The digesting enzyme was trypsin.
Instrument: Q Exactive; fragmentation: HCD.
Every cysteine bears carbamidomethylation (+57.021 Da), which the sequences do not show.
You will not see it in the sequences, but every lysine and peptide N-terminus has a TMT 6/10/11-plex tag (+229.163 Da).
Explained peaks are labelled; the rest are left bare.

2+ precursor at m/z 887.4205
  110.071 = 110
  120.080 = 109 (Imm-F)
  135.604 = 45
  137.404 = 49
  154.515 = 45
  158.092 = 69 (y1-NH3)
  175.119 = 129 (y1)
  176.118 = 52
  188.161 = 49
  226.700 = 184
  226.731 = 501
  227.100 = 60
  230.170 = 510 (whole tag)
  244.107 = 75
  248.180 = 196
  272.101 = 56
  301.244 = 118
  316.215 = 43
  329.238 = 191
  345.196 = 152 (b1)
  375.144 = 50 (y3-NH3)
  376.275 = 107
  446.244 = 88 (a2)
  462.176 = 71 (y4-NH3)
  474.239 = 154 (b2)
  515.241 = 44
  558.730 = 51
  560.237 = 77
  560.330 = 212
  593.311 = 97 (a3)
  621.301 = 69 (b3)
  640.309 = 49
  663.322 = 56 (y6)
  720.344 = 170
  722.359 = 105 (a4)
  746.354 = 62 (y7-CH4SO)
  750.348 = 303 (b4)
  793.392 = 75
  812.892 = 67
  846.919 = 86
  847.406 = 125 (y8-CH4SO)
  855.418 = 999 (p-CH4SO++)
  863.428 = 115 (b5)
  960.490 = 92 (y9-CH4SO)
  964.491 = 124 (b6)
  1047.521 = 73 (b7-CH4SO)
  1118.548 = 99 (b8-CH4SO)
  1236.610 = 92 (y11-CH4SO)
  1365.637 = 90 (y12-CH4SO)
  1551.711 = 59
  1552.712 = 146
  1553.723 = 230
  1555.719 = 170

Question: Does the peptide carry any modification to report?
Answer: Yes, as follows: oxidation on M7.

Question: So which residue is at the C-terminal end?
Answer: Arginine, written R.

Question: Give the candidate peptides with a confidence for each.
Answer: DEFELTM[+15.9949]ALSGCR
Confidence in the match: confident

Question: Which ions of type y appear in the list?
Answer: y1 and y6.